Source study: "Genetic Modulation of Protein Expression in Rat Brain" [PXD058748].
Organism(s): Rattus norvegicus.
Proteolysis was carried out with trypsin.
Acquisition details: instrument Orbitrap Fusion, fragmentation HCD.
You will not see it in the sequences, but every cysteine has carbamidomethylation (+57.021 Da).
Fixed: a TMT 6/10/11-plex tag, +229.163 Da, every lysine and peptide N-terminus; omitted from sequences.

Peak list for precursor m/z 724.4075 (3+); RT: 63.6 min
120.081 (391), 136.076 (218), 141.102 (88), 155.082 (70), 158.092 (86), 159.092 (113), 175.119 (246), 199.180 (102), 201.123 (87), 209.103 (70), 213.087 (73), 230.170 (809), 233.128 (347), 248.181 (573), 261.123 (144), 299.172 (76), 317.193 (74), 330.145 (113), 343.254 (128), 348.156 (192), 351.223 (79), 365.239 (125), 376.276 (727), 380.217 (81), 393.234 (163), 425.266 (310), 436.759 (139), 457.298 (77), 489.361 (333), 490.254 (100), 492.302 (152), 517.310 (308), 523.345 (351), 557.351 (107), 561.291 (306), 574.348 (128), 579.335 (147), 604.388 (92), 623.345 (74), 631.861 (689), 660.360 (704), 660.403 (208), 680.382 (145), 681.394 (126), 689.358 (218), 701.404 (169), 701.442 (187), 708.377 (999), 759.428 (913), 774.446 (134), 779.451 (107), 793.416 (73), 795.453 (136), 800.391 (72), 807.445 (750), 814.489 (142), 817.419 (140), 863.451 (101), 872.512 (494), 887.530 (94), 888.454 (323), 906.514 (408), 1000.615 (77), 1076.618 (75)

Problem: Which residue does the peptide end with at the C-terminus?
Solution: R, that is, arginine.

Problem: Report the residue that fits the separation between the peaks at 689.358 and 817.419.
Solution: The spacing of 128.061 matches glutamine (Q), whose residue mass is 128.059.

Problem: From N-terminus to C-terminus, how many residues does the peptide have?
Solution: The peptide has 19 residues.

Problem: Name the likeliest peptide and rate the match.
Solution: EMAVVLLANLAQGDSLAAR
Confidence: confident, 99%

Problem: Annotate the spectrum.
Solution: 175.119 [y1+]; 317.193 [y3+]; 517.310 [y5+]; 689.358 [y7+]; 817.419 [y8+]; 888.454 [y9+]; 490.254 [b2+]; 561.291 [b3+]; 660.360 [b4+]; 759.428 [b5+]; 872.512 [b6+]; 158.092 [y1-NH3+]; 800.391 [y8-NH3+]; 299.172 [int(LAN)]; 230.170 [cleaved tag]

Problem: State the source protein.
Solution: AT-rich interaction domain 1A (Arid1a, D4A3E3), residues 2171 to 2189.